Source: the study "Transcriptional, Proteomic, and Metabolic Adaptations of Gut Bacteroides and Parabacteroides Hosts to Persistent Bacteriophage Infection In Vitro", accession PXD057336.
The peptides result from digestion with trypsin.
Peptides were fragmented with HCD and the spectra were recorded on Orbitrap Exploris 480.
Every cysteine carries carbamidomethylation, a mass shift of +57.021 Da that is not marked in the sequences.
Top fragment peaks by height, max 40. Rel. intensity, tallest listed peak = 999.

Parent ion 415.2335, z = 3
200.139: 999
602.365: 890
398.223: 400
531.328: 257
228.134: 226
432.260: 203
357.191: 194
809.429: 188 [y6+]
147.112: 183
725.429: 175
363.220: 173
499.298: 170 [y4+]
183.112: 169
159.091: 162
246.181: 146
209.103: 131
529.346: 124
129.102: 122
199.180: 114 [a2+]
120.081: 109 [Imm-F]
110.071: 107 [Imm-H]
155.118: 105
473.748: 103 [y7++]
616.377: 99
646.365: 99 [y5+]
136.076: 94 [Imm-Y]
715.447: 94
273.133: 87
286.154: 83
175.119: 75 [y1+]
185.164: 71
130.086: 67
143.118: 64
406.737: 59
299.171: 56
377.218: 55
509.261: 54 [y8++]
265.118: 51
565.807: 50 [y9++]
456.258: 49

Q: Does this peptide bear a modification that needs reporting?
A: None.

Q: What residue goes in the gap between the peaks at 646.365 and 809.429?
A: Gap of 163.064 observed, consistent with residue mass 163.063 for tyrosine (Y).

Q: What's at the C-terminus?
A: Arginine [R].

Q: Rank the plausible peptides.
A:
- LIAHYFPNIR (probable, 90%)

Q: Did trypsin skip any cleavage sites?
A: Zero missed sites.

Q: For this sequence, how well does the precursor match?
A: Theoretical m/z 415.2364; mass error -6.9 ppm.

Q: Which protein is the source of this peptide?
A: phosphoglycolate phosphatase (gph, A0A6N2WC27, Bacteroides intestinalis), residues 120 to 129; the same sequence is also encoded elsewhere (other genes: 4).